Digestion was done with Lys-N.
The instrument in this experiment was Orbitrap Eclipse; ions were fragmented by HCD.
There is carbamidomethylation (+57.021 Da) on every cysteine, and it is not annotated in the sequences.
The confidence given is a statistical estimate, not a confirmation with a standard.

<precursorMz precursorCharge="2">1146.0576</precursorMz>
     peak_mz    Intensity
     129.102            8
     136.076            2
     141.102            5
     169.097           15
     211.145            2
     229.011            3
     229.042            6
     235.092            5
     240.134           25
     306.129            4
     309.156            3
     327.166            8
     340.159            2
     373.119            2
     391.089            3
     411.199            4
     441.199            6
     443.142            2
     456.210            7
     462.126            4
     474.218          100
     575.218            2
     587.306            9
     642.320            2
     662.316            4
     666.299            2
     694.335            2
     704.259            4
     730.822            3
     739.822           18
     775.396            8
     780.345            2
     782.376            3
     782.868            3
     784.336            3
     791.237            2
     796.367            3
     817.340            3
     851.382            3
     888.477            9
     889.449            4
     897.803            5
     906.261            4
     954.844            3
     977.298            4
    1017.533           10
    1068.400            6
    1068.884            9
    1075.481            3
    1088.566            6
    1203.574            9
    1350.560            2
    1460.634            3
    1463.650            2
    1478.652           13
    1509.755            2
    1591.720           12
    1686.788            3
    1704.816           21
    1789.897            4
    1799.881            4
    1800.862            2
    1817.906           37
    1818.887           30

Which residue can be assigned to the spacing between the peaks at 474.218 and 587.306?
Between the peaks lies a gap of 113.088, matching leucine or isoleucine (L/I), for which the residue mass is 113.084.

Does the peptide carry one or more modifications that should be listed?
None.

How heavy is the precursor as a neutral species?
2290.101 Da, found by subtracting 1.00728 from the m/z and multiplying the difference by 2.

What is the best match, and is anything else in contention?
KPYEGSILEADCDILIPAASE (confidence 0.99)

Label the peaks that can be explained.
immonium Y	136.076
PA-CO internal	141.102
PA internal	169.097
IP internal	211.145
y2	235.092
PAA internal	240.134
y3	306.129
PAAS internal	327.166
DCD internal	391.089
y5-H2O	456.210
ADCD internal	462.126
y5	474.218
y6	587.306
b6	662.316
b13-H2O²⁺	730.822
b13²⁺	739.822
b7	775.396
b14²⁺	796.367
b8	888.477
b9	1017.533
b10	1088.566
b11	1203.574
b13-H2O	1460.634
b13	1478.652
b14	1591.720
b15-H2O	1686.788
b15	1704.816
a16	1789.897
b16-H2O	1799.881
b16-NH3	1800.862
b16	1817.906

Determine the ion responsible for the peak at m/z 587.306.
m/z 587.306 is identified as y6, representing the last 6 residues (IPAASE), charge 1+.